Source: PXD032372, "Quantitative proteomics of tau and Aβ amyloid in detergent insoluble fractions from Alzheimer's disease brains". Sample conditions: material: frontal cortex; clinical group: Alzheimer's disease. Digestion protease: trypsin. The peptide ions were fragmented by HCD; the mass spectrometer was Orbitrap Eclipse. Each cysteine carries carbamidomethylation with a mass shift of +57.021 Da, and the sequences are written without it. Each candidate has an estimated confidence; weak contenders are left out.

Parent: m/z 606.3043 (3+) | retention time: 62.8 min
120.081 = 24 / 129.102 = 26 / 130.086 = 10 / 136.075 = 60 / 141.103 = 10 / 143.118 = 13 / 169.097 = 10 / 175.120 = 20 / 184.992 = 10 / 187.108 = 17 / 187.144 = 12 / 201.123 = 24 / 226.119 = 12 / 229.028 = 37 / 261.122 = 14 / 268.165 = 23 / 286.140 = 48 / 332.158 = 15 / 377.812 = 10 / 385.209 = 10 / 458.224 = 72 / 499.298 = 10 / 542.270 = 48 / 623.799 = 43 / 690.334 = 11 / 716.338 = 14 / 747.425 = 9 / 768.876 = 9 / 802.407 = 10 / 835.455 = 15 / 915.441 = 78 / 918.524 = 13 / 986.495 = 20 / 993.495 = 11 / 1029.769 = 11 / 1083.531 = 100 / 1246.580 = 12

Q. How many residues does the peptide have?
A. The peptide has 16 residues.

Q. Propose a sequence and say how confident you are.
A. DGLVSVYPAPQYQSHR 0.99

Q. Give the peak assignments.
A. 175.120 -> y(1)+, 690.334 -> y(5)+, 915.441 -> y(7)+, 458.224 -> y(7)++, 986.495 -> y(8)+, 1083.531 -> y(9)+, 542.270 -> y(9)++, 1246.580 -> y(10)+, 623.799 -> y(10)++, 286.140 -> b(3)+, 385.209 -> b(4)+, 141.103 -> internal-PA-CO, 169.097 -> internal-PA, 187.108 -> internal-VS, 226.119 -> internal-PQ, 261.122 -> internal-YP, 332.158 -> internal-YPA, 136.075 -> Imm-Y

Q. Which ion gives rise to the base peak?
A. The identity of the m/z 1083.531 peak is y(9)+: the last 9 residues (PAPQYQSHR), charge 1+.

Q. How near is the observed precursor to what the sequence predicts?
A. +0.4 ppm, based on a calculated m/z of 606.3041.

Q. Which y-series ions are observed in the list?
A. y1, y5, y7, y8, y9 and y10.

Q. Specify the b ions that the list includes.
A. b3 and b4.